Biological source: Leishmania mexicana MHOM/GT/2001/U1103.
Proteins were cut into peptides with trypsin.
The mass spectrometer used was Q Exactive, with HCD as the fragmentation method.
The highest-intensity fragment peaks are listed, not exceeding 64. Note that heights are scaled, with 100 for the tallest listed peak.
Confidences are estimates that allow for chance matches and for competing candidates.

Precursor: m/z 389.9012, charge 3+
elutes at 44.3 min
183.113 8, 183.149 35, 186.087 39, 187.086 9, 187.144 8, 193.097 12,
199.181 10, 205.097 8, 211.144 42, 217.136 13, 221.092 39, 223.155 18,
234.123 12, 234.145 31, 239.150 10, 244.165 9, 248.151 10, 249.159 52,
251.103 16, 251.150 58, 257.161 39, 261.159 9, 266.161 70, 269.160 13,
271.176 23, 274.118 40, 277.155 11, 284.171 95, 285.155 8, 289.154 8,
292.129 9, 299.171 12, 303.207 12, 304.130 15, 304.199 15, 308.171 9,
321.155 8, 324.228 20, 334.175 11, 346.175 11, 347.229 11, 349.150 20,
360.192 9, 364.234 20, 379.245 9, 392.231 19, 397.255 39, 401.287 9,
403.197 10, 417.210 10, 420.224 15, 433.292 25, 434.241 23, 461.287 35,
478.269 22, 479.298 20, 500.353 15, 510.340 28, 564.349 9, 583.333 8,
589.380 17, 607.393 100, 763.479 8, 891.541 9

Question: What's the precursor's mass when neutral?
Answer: 1166.682 Da. Working: subtract the proton mass 1.00728 from the m/z, then multiply by 3.

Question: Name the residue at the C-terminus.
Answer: K, lysine.

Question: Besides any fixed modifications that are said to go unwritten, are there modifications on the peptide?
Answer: No, none to report.

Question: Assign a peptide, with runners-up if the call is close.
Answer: {"LYGAGVPLLHK": "99%"}

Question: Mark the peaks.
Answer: 186.087 = int. GAG | 249.159 = a2 | 266.161 = y2-H2O | 277.155 = b2 | 284.171 = y2 | 285.155 = int. GAGV | 292.129 = int. YGA | 304.199 = y5++ | 324.228 = int. PLL | 334.175 = b3 | 349.150 = int. YGAG | 364.234 = int. LLH | 379.245 = y3-H2O | 397.255 = y3 | 461.287 = int. PLLH | 510.340 = y4 | 607.393 = y5 | 763.479 = y7 | 891.541 = y9

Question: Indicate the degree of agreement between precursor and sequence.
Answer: The error is +0.5 ppm relative to the theoretical m/z of 389.9010.